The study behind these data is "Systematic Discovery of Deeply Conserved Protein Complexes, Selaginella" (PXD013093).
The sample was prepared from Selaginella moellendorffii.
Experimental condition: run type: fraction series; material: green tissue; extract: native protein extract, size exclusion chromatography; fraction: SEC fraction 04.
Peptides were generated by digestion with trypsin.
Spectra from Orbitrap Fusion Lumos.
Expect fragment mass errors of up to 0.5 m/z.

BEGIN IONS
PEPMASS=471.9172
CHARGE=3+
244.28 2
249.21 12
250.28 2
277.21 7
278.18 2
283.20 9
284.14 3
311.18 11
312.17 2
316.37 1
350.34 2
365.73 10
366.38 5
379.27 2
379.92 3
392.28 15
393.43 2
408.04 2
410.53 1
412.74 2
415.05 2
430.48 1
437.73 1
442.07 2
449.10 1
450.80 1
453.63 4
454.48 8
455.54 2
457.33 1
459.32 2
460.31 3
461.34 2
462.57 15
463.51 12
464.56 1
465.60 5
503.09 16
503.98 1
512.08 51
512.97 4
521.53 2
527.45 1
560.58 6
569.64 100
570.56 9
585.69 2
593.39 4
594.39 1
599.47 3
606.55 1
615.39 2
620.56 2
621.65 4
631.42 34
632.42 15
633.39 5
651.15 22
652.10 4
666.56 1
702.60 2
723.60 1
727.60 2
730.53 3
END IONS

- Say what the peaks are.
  {"y5": 599.47, "y9++": 512.08, "y11++": 651.15, "b2": 277.21, "b3": 392.28, "y8-H2O++": 454.48, "a2": 249.21, "y10++ or b10++": 569.64, "b3 M+1": 393.43}

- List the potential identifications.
  LYDPTPKPEPTR, almost certain

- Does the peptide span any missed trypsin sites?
  No, none.